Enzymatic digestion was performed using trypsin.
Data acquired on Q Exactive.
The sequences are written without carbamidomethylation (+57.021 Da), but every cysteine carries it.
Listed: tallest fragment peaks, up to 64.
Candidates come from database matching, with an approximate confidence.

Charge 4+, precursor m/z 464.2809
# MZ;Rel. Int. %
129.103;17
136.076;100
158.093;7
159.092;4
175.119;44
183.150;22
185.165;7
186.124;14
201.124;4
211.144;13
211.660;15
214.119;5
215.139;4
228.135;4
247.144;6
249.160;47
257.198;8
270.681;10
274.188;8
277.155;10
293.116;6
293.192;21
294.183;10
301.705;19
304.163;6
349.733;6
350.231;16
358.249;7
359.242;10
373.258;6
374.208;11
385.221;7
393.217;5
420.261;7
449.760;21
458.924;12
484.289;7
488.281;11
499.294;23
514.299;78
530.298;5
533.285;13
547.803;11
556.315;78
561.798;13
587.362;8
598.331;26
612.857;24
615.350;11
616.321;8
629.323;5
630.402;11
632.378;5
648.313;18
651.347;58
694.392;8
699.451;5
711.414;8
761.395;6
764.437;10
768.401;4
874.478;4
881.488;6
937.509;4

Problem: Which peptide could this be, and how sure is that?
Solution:
* KKPIYINVIRDPIER (confidence 0.99)

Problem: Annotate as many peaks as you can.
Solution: b2++ (129.103), immonium Y (136.076), y1-NH3 (158.093), y1 (175.119), internal-PI-CO (183.150), internal-NV-CO (186.124), internal-PI (211.144), internal-NV (214.119), internal-IN (228.135), internal-IY-CO (249.160), b2 (257.198), internal-IY (277.155), y2 (304.163), internal-PIY (374.208), internal-IRD (385.221), y6++ (393.217), b7-H2O++ (420.261), y7++ (449.760), internal-VIRD (484.289), y8++ (499.294), y4 (514.299), y9-NH3++ (547.803), y9++ (556.315), y10++ (612.857), y5 (629.323), b5 (630.402), y11++ (694.392), y6-NH3 (768.401), y7-NH3 (881.488)

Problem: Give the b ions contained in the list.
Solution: b2 and b5.

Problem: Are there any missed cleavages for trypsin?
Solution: The missed-cleavage count is 2, with no cut after K1 and R10.